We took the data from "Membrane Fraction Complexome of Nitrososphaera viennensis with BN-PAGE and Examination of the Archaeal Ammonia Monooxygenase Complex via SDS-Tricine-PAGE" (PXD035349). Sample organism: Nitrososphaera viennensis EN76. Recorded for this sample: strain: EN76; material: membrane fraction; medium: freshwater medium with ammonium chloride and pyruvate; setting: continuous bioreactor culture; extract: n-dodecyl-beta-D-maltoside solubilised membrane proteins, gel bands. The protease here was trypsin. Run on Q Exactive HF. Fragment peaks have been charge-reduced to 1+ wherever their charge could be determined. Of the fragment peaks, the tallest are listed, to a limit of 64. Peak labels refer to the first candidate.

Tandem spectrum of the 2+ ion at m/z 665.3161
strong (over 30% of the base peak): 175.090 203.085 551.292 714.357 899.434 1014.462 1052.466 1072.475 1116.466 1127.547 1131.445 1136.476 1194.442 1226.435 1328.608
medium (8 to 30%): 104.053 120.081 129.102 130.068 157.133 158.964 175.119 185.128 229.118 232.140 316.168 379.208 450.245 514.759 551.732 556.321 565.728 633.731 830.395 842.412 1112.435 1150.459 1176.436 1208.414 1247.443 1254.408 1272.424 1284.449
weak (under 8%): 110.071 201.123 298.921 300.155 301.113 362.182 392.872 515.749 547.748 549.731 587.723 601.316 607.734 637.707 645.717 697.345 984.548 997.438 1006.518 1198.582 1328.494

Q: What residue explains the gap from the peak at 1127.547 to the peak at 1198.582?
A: The gap equals 71.035 and corresponds to alanine (A), which has a residue mass of 71.037.

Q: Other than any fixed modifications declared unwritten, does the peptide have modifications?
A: Negative.

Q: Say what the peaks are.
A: y9 (1014.462), y8 (899.434), b2 (203.085), y6 (714.357), a2 (175.090), y10 (1127.547), y5 (551.292), imm. M (104.053), y4 (450.245), AL internal (185.128), AL-CO internal (157.133), y7 (842.412), b3 (316.168), imm. F (120.081), y2 (232.140), LD internal (229.118), y3 (379.208), y1 (175.119), y11 (1198.582), ALD internal (300.155), y9-NH3 (997.438), DGQ internal (301.113), LD-CO internal (201.123), y3-NH3 (362.182)

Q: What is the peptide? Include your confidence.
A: MALDGQYTAFGR, very strong